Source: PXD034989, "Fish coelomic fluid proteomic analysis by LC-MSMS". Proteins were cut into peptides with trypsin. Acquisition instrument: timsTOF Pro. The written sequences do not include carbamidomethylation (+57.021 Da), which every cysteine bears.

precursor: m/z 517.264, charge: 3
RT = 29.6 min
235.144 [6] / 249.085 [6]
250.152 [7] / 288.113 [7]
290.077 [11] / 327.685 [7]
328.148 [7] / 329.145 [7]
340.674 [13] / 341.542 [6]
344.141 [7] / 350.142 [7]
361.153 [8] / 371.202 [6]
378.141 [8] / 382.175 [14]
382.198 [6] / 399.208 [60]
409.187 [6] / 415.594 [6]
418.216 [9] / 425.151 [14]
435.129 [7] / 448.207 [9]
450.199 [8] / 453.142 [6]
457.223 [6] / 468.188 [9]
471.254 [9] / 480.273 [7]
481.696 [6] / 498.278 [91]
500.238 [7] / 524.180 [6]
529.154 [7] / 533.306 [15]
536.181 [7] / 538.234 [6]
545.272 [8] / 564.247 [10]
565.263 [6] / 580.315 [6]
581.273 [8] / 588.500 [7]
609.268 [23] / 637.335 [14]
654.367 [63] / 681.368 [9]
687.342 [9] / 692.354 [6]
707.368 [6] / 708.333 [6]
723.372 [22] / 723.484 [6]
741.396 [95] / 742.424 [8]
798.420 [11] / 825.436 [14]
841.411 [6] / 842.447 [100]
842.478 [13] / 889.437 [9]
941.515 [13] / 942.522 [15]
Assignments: {"y3 +SHR": 399.208, "y4 +V": 498.278, "y6 +GV": 654.367, "y6++": 327.685, "y7 +S": 741.396, "y7++": 371.202, "y8 +T": 842.447, "y9 +V": 941.515, "y9++": 471.254, "b5": 609.268, "b6 +V": 708.333, "y3-NH3": 382.175, "y4-H2O": 480.273, "y5-NH3": 580.315, "y6-NH3": 637.335, "y7-H2O": 723.372, "b5-CH4SO": 545.272, "b9-CH4SO": 889.437, "a5": 581.273, "y9 isotope": 942.522}
Peptide matches:
  LAM[Oxidation]NYVTSGVVSHR, 90%
Calculated mass: 1548.7719 Da
Order taken from the database: L1-Y5, G9-V10, S12-R14